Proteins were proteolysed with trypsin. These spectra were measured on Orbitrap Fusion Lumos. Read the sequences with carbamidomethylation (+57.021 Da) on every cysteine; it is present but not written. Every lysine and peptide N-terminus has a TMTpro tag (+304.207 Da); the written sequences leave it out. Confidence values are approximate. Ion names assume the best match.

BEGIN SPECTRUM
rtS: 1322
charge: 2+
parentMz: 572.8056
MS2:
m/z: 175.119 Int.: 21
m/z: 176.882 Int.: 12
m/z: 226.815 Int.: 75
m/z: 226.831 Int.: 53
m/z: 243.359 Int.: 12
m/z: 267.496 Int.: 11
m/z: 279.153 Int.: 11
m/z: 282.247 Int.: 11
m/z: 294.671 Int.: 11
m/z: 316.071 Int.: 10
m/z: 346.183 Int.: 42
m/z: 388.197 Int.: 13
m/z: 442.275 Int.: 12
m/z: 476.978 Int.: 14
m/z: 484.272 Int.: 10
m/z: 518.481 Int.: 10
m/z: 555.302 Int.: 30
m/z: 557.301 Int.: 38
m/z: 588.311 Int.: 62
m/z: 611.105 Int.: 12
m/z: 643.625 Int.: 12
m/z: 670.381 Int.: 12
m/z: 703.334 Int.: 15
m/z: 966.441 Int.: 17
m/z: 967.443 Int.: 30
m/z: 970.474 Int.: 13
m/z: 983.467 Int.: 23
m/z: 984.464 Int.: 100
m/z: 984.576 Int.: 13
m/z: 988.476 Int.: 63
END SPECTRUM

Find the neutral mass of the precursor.
The value is 1143.597 Da, the product of (m/z − 1.00728) and 2.

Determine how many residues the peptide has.
Residues: 7.

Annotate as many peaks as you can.
y1 at 175.119, y3 at 346.183, y5 at 588.311, y6 at 703.334, b1 at 442.275, b2 at 557.301, b3 at 670.381

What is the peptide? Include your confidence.
HDIEGNR - very high

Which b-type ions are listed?
b1, b2 and b3.

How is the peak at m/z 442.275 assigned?
m/z 442.275 is labelled b1, which refers to the first residue (H), charge 1+.

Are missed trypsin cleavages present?
Zero.